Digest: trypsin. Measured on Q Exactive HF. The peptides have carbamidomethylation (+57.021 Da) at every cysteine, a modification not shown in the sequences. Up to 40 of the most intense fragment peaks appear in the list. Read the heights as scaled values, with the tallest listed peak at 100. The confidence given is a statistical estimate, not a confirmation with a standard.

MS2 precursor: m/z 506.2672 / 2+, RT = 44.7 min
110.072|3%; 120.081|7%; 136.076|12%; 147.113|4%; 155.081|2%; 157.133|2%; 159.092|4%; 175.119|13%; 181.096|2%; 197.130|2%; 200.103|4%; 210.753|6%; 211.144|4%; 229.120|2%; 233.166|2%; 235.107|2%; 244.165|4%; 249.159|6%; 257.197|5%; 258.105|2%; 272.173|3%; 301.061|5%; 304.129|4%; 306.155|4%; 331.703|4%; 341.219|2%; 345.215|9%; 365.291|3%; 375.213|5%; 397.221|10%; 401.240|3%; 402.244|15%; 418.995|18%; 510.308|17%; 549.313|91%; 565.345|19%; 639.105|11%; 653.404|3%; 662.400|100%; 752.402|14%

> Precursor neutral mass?
1010.520 Da = 2 × (m/z − 1.00728).

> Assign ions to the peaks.
y1 (175.119) | y3 (402.244) | y4 (549.313) | y5 (662.400) | y5²⁺ (331.703) | imm. F (120.081) | imm. Y (136.076)

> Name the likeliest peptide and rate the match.
EGYIFNIR (high)